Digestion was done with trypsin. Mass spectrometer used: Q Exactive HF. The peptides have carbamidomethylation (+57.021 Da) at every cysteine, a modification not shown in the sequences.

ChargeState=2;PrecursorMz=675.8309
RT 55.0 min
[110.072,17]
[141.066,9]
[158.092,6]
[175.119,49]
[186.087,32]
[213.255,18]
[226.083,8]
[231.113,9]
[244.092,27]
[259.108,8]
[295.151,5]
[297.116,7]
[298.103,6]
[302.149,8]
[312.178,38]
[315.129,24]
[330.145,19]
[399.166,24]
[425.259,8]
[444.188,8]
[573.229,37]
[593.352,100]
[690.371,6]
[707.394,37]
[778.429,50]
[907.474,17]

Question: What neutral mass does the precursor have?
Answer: By the relation M = (m/z − 1.00728) × 2, M is 1349.647 Da.

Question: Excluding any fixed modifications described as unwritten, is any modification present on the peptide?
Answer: Yes, record cyclisation to pyroglutamate on the N-terminus.

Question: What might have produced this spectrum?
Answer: [-17.0265]-QFANEANPAIHR
Conf.: 0.99
Alternative assignments: none close

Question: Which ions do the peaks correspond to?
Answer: 110.07 is immonium H, 158.09 is y1-NH3, 175.12 is y1, 186.09 is int AN, 226.08 is int NE-H2O, 231.11 is a2, 244.09 is int NE, 259.11 is b2, 295.15 is y2-NH3, 302.15 is a3, 312.18 is y2, 315.13 is int ANE, 330.15 is b3, 425.26 is y3, 444.19 is b4, 573.23 is b5, 593.35 is y5, 690.37 is y6-NH3, 707.39 is y6, 778.43 is y7, 907.47 is y8

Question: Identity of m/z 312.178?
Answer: It is y2 at m/z 312.178: the last 2 residues (HR), charge 1+.

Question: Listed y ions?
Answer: y1, y2, y3, y5, y6, y7 and y8.

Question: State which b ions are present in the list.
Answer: b2, b3, b4 and b5.

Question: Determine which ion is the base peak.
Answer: The ion y5 accounts for m/z 593.352: the last 5 residues (PAIHR), charge 1+.